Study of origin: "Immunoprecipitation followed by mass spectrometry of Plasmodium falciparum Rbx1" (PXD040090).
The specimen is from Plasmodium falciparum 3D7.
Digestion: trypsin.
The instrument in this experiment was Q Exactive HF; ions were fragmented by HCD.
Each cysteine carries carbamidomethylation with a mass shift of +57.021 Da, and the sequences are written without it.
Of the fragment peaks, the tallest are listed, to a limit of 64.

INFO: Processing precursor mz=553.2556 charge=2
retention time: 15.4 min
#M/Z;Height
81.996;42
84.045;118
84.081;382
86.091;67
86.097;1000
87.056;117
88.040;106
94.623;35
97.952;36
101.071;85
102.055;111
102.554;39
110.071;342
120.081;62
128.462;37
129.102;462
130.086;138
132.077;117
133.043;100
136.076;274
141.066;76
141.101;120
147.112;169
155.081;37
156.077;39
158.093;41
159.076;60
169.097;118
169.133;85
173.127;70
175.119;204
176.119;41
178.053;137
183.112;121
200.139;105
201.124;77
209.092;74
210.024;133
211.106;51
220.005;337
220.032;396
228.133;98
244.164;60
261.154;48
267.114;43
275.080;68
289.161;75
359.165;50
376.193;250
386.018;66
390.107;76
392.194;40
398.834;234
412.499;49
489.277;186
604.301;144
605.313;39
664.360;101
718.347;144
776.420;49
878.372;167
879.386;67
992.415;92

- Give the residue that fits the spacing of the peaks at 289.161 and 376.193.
  The gap amounts to 87.032; the matching residue is serine (S) at residue mass 87.032.

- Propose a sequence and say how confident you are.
  INCNDISNR
Assignment confidence: very strong

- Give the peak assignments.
  86.097: Imm-L/I, 87.056: Imm-N, 88.040: Imm-D, 133.043: Imm-C(cam), 158.093: y1-NH3, 175.119: y1, 200.139: a2, 211.106: b2-NH3, 228.133: b2, 289.161: y2, 359.165: y3-NH3, 376.193: y3, 390.107: int. CND, 489.277: y4, 604.301: y5, 718.347: y6, 878.372: y7, 992.415: y8

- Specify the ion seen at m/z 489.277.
  The annotation at m/z 489.277 is y4, which stands for the last 4 residues (ISNR), charge 1+.